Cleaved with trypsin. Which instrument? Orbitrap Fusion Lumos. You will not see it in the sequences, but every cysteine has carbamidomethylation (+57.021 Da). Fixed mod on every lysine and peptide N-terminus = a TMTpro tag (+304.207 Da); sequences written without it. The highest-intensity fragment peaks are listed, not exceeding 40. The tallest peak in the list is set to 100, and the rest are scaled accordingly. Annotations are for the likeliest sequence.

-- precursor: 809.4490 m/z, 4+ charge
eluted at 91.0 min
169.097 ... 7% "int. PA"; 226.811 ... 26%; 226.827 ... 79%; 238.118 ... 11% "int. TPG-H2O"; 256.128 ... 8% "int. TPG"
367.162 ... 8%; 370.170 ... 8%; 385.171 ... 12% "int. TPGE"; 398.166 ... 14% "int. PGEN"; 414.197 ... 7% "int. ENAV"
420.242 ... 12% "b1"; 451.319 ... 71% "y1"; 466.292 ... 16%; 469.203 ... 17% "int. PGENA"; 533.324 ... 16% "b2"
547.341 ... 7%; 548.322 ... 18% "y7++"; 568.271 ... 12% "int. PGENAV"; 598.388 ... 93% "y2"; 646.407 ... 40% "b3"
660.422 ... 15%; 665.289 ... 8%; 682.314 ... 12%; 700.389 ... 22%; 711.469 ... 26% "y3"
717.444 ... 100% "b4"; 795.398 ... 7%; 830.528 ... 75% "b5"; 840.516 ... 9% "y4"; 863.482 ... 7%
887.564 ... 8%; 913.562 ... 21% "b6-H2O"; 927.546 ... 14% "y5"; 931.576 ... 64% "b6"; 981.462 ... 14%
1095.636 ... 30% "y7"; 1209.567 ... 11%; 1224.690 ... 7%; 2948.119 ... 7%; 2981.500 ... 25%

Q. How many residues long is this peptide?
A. Residues: 25.

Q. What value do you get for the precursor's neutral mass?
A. First m/z − 1.00728, then × 4: 3233.767 Da.

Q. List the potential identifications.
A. DLLAITPGENAVNIADVEPASELFK 99%